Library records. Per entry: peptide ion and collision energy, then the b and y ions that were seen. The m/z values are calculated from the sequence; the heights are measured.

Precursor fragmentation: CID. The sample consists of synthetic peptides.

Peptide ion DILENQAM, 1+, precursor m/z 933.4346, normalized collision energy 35
342.202, int 2 [b3] / 349.154, int 1 [y3] / 463.197, int 10 [y4] / 471.245, int 6 [b4] / 585.288, int 9 [b5]
592.240, int 10 [y5] / 705.324, int 27 [y6] / 713.346, int 59 [b6] / 784.384, int 100 [b7] / 818.408, int 16 [y7]

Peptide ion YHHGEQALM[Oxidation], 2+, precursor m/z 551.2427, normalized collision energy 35
166.053, int 28 [y1] / 279.137, int 23 [y2] / 301.130, int 13 [b2] / 350.174, int 9 [y3] / 376.659, int 1 [b6^2]
412.178, int 15 [b7^2] / 438.188, int 6 [b3] / 468.720, int 72 [b8^2] / 469.711, int 27 [y8^2] / 478.233, int 13 [y4]
495.210, int 4 [b4] / 607.276, int 2 [y5] / 624.253, int 11 [b5] / 664.297, int 4 [y6] / 752.311, int 19 [b6]
801.356, int 15 [y7] / 823.348, int 33 [b7] / 936.432, int 100 [b8] / 938.415, int 2 [y8]

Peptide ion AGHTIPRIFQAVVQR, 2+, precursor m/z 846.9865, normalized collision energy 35
303.178, int 9 [y2] / 367.172, int 17 [b4] / 402.246, int 22 [y3] / 424.243, int 22 [y7^2] / 480.257, int 26 [b5]
497.285, int 9 [b9^2] / 501.314, int 13 [y4] / 558.835, int 13 [y9^2] / 561.314, int 35 [b10^2] / 572.352, int 39 [y5]
577.309, int 4 [b6] / 596.833, int 83 [b11^2] / 607.362, int 70 [y10^2] / 646.367, int 57 [b12^2] / 663.904, int 17 [y11^2]
695.901, int 30 [b13^2] / 700.410, int 100 [y6] / 714.428, int 48 [y12^2] / 733.410, int 39 [b7] / 759.931, int 35 [b14^2]
782.957, int 83 [y13^2] / 811.468, int 57 [y14^2] / 960.562, int 22 [y8] / 993.563, int 13 [b9] / 1116.664, int 13 [y9]
1121.621, int 17 [b10] / 1192.659, int 43 [b11] / 1213.716, int 26 [y10] / 1291.727, int 70 [b12] / 1390.795, int 48 [b13]
1518.854, int 78 [b14] / 1564.907, int 13 [y13]

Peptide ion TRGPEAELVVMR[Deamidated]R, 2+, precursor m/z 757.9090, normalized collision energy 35
258.156, int 41 [b2] / 306.659, int 6 [b6^2] / 315.178, int 11 [b3] / 371.180, int 4 [b7^2] / 387.736, int 12 [y6^2]
412.230, int 8 [b4] / 463.245, int 17 [y3] / 477.256, int 3 [b9^2] / 526.790, int 8 [b10^2] / 541.273, int 100 [b5]
552.298, int 6 [y9^2] / 562.313, int 15 [y4] / 592.311, int 10 [b11^2] / 612.310, int 5 [b6] / 629.335, int 25 [y11^2]
661.381, int 18 [y5] / 670.853, int 27 [b12^2] / 707.385, int 23 [y12^2] / 741.353, int 92 [b7] / 774.465, int 57 [y6]
854.437, int 37 [b8] / 903.508, int 25 [y7] / 953.505, int 21 [b9] / 974.545, int 76 [y8] / 1052.573, int 65 [b10]
1103.588, int 3 [y9] / 1183.614, int 35 [b11] / 1200.641, int 32 [y10] / 1257.662, int 79 [y11] / 1340.699, int 39 [b12]

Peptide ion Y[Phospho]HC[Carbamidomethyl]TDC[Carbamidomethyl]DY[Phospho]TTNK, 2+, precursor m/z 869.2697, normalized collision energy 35
261.156, int 4 [y2] / 362.203, int 9 [y3] / 381.096, int 98 [b2] / 411.157, int 1 [y6^2] / 463.251, int 36 [y4]
541.127, int 35 [b3] / 548.686, int 4 [y8^2] / 599.210, int 2 [y9^2] / 642.174, int 22 [b4] / 688.672, int 15 [b9^2]
706.281, int 100 [y5] / 739.195, int 12 [b10^2] / 747.755, int 11 [y11^2] / 757.201, int 84 [b5] / 796.217, int 11 [b11^2]
821.308, int 49 [y6] / 917.232, int 14 [b6] / 981.338, int 51 [y7] / 1032.259, int 60 [b7] / 1096.365, int 37 [y8]
1197.413, int 48 [y9] / 1275.288, int 33 [b8] / 1357.444, int 45 [y10] / 1376.336, int 6 [b9] / 1477.384, int 4 [b10]
1494.503, int 4 [y11] / 1591.427, int 18 [b11]

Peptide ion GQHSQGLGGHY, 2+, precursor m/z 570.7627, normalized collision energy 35
186.087, int 2 [b2] / 319.140, int 7 [y2] / 323.146, int 10 [b3] / 376.162, int 4 [y3] / 410.178, int 7 [b4]
433.183, int 18 [y4] / 478.223, int 100 [y9^2] / 480.226, int 60 [b10^2] / 538.237, int 9 [b5] / 546.267, int 4 [y5]
595.258, int 3 [b6] / 603.289, int 18 [y6] / 708.342, int 14 [b7] / 731.347, int 5 [y7] / 765.364, int 5 [b8]
818.379, int 36 [y8] / 822.385, int 7 [b9] / 955.438, int 14 [y9] / 959.444, int 1 [b10]

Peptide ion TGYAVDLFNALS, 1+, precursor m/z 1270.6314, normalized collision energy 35
607.272, int 4 [b6] / 664.366, int 3 [y6] / 720.356, int 8 [b7] / 779.393, int 1 [y7] / 867.425, int 20 [b8]
878.462, int 2 [y8] / 981.468, int 8 [b9] / 1052.505, int 71 [b10] / 1112.562, int 2 [y10] / 1165.589, int 100 [b11]

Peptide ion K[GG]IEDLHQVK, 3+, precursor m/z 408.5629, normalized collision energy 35
147.113, int 4 [y1] / 187.624, int 1 [y3^2] / 246.181, int 3 [y2] / 256.153, int 11 [y4^2] / 312.695, int 100 [y5^2]
356.229, int 8 [b2] / 357.195, int 5 [b5^2] / 370.208, int 78 [y6^2] / 374.240, int 11 [y3] / 425.725, int 13 [b6^2]
434.730, int 16 [y7^2] / 485.272, int 4 [b3] / 489.754, int 7 [b7^2] / 491.272, int 11 [y8^2] / 511.299, int 15 [y4]
539.288, int 9 [b8^2] / 600.299, int 28 [b4] / 624.383, int 3 [y5] / 713.383, int 2 [b5] / 739.410, int 2 [y6]
868.452, int 2 [y7] / 981.536, int 1 [y8]

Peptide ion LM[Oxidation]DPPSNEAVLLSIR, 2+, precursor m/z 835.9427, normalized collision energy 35
261.127, int 10 [b2] / 375.235, int 50 [y3] / 376.154, int 35 [b3] / 488.319, int 35 [y4] / 599.843, int 15 [y11^2]
601.403, int 80 [y5] / 657.291, int 5 [b6] / 700.472, int 20 [y6] / 705.883, int 80 [y13^2] / 771.509, int 35 [y7]
779.401, int 10 [y14^2] / 900.551, int 35 [y8] / 971.414, int 10 [b9] / 1014.594, int 20 [y9] / 1070.482, int 40 [b10]
1101.626, int 10 [y10] / 1183.566, int 20 [b11] / 1198.679, int 40 [y11] / 1295.732, int 100 [y12] / 1296.650, int 100 [b12]
1410.759, int 75 [y13]

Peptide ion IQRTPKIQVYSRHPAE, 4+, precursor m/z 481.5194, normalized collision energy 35
148.060, int 2 [y1] / 219.098, int 1 [y2] / 316.150, int 9 [y3] / 409.912, int 1 [b10^3] / 419.269, int 2 [b7^2]
490.956, int 4 [b12^3] / 532.832, int 3 [b9^2] / 536.642, int 100 [b13^3] / 561.309, int 2 [y14^3] / 568.993, int 4 [b14^3]
592.672, int 45 [b15^3] / 600.312, int 2 [y10^2] / 603.995, int 4 [y15^3] / 614.364, int 1 [b10^2] / 696.342, int 2 [y6]
724.446, int 1 [b6] / 735.931, int 7 [b12^2] / 804.460, int 2 [b13^2]

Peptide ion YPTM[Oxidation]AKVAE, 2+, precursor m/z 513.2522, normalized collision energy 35
148.060, int 7 [y1] / 219.098, int 19 [y2] / 259.153, int 1 [y5^2] / 261.123, int 14 [b2] / 318.166, int 5 [y3]
354.673, int 8 [b6^2] / 362.171, int 4 [b3] / 383.194, int 17 [y7^2] / 404.207, int 3 [b7^2] / 431.721, int 100 [y8^2]
439.726, int 27 [b8^2] / 446.261, int 13 [y4] / 517.298, int 13 [y5] / 580.244, int 3 [b5] / 664.333, int 11 [y6]
708.339, int 9 [b6] / 765.381, int 29 [y7] / 807.407, int 18 [b7] / 862.434, int 11 [y8] / 878.444, int 17 [b8]

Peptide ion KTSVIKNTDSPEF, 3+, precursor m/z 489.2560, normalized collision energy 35
166.086, int 12 [y1] / 392.182, int 4 [y3] / 479.214, int 2 [y4] / 529.334, int 4 [b5] / 537.793, int 11 [b10^2]
586.320, int 3 [b11^2] / 650.841, int 100 [b12^2]